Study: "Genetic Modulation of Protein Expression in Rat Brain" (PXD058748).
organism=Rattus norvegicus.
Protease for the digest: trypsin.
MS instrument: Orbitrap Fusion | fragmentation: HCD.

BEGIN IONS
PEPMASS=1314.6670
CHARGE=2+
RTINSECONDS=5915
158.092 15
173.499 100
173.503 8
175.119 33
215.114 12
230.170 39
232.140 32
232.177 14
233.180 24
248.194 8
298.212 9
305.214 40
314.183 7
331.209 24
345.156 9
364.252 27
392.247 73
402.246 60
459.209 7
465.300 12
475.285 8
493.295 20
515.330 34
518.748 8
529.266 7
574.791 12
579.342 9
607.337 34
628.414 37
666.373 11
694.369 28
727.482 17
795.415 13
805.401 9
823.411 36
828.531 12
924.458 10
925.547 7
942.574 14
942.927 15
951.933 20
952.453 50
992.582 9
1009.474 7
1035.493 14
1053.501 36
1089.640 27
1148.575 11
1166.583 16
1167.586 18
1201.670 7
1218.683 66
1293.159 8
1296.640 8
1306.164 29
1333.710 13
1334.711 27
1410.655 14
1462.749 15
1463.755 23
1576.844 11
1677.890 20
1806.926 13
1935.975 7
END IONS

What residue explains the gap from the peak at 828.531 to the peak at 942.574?
It works out to 114.043, which fits asparagine (N) (residue mass 114.043).

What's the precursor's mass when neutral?
(m/z − 1.00728) × 2 = 2627.319 Da.

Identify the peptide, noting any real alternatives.
[TMTpro]-STNSEETIEDEFNTVLLAVGR
How sure: 99%
Close rivals: -

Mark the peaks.
y1-NH3 (158.092), y1 (175.119), y2-NH3 (215.114), y2 (232.140), LLA internal (298.212), tag ion (305.214), y3-NH3 (314.183), y3 (331.209), a1 (364.252), b1 (392.247), y4 (402.246), TIED internal (459.209), a2 (465.300), b2-H2O (475.285), b2 (493.295), y5 (515.330), a3 (579.342), b3 (607.337), y6 (628.414), a4 (666.373), b4 (694.369), y7 (727.482), a5 (795.415), b5-H2O (805.401), b5 (823.411), y8 (828.531), a6 (924.458), y9-NH3 (925.547), y9 (942.574), b6 (952.453), b7-H2O (1035.493), b7 (1053.501), y10 (1089.640), b8-H2O (1148.575), b8 (1166.583), b8 13C (1167.586), y11 (1218.683), prec-NH3(2+) (1306.164), y12 (1333.710), b10 (1410.655), y13 (1462.749), y13 13C (1463.755)

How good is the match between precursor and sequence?
Theoretical m/z = 1314.6698, thus error = -2.1 ppm.